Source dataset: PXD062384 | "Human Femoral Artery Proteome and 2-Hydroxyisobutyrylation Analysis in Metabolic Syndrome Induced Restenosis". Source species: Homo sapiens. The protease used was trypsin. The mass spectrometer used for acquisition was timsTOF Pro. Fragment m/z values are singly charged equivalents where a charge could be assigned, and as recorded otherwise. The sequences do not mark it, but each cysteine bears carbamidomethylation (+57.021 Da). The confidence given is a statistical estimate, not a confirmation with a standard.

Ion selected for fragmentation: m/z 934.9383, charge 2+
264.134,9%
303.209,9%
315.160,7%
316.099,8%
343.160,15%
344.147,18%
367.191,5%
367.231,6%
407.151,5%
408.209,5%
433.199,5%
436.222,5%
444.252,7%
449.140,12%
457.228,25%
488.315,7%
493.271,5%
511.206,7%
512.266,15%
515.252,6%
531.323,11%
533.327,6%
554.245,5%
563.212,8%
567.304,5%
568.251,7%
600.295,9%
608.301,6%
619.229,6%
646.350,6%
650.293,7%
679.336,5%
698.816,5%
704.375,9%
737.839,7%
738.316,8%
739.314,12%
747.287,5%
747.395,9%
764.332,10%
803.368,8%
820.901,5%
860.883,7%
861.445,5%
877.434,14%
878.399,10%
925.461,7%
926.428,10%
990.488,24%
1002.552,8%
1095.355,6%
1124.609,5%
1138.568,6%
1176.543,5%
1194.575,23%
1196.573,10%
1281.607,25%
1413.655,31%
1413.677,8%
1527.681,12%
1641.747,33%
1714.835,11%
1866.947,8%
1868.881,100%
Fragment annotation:
m/z 303.209: y2 +KR
m/z 531.323: y4 +DL
m/z 646.350: y5 +D
m/z 747.395: y6 +T
m/z 990.488: y8 +NE
m/z 1194.575: y10 +GF
m/z 1281.607: y11 +S
m/z 1527.681: y13 +N[+0.9840]M
m/z 764.332: y13^2
m/z 878.399: y15^2 +DI
m/z 457.228: b4
m/z 1176.543: y10-18
m/z 926.428: prec-17^2
m/z 344.147: DIN[+0.9840] internal
Ranking:
1. IDIN[+0.9840]MSGFNETDDLKR, probability 98%
PTMs: deamidation on N4
Theoretical neutral mass: 1867.8622 Da
Share of listed intensity explained: 28%
Cleavages seen: 10 of 15
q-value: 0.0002
Protein's organism: Homo sapiens
Observed mass: 1867.862 Da